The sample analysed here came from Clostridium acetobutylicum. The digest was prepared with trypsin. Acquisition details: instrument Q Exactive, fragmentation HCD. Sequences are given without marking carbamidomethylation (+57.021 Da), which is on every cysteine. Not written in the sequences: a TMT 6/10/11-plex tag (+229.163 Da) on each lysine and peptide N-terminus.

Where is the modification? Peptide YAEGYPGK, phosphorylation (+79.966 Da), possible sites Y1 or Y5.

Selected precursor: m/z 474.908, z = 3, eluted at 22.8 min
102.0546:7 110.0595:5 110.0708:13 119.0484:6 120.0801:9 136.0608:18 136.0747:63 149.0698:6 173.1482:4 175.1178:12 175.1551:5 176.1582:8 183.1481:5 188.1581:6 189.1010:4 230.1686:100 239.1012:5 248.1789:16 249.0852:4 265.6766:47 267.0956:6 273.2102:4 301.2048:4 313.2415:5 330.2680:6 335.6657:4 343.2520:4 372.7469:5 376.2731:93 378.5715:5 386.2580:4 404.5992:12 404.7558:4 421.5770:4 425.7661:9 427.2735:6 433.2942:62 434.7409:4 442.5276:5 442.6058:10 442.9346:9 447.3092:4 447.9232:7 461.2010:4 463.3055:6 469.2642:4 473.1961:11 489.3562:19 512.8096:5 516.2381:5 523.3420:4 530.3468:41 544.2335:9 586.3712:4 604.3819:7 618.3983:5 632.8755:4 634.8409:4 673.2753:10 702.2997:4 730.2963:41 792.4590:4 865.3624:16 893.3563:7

Modification site Y1, peptide Y(ph)AEGYPGK. Compatible with b1 at 473.1961, b3 at 673.2753 and b4 at 730.2963: Y1. Not compatible: Y5.

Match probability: 0.99
Interpreted peaks:
immonium E: 102.0546
immonium Y: 136.0747
intact tag: 230.1686
y3^2: 265.6766
y1: 376.2731
y2: 433.2942
b1: 473.1961
a2: 516.2381
y3: 530.3468
b2: 544.2335
b3: 673.2753
a4: 702.2997
b4: 730.2963
a5: 865.3624
b5: 893.3563